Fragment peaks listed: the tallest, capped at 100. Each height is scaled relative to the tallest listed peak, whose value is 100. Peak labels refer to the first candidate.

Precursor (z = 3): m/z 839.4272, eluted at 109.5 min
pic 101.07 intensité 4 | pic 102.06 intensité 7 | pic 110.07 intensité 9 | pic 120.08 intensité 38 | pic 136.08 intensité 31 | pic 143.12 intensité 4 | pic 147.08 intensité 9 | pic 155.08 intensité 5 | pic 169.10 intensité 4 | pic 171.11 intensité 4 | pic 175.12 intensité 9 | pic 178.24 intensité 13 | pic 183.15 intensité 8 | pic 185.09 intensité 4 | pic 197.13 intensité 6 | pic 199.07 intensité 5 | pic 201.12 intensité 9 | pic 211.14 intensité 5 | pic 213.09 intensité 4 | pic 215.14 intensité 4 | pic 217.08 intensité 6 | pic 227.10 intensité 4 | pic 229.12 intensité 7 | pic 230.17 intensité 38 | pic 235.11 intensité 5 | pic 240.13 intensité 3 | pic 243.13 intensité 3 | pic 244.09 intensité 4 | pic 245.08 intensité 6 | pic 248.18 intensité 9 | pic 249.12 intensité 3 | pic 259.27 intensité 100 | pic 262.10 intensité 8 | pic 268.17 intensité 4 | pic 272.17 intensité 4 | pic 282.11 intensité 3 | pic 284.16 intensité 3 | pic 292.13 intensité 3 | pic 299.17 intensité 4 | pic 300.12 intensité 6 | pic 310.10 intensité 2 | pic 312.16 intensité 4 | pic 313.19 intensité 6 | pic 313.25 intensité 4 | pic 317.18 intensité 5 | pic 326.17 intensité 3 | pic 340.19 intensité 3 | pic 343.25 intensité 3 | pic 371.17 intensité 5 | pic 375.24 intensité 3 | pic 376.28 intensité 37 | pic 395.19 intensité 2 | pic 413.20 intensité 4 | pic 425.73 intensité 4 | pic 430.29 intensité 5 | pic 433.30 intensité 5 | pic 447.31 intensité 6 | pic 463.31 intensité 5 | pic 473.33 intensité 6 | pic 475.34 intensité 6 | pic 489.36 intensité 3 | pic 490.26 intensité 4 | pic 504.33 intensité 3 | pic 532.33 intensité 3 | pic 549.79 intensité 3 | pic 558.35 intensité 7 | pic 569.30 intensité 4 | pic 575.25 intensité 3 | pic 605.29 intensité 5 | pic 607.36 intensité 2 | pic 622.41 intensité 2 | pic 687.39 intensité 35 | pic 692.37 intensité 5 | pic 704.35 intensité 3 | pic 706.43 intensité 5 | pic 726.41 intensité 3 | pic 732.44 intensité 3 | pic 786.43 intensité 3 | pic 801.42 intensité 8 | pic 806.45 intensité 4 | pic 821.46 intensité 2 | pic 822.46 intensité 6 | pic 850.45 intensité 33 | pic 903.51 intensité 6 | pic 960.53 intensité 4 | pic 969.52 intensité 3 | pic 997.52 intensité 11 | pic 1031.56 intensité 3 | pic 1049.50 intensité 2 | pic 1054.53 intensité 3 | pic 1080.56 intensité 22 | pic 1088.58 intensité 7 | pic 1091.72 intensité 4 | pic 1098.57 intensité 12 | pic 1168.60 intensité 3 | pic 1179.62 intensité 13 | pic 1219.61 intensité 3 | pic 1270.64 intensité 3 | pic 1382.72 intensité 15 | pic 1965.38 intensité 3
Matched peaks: 101.07 Imm-Q, 102.06 Imm-E, 120.08 Imm-F, 136.08 Imm-Y, 147.08 y1, 230.17 cleaved tag, 244.09 y2-H2O, 245.08 y2-NH3, 262.10 y2, 299.17 internal-NAL, 430.29 b2, 558.35 b3, 687.39 b4, 704.35 y6, 822.46 a5, 850.45 b5, 969.52 a6, 997.52 b6, 1080.56 b7-H2O, 1098.57 b7, 1179.62 b8-H2O, 1382.72 b10
Best match: [TMT6plex]-TVQEYFTVNALESTILDTDQ (confidence 99%)
Mods: a TMT 6/10/11-plex tag on the N-terminus
Molecular formula: C108[13C]4H175N24[15N]O40
Mass error: +2.6 ppm
Taxon: Bacillus subtilis
Observed mass: 2515.260 Da
Order not fixed by the main ion series: T1-V2, V8-A10, L11-T14, I15-T18

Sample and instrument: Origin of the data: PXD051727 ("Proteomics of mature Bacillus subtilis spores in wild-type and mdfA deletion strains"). The sample was sourced from Bacillus subtilis PY79. Sample conditions: strain: PY79; material: mature spores; extract: high pH reversed-phase peptide fraction; fraction: 3. The peptides result from digestion with trypsin. Source instrument: Orbitrap Fusion.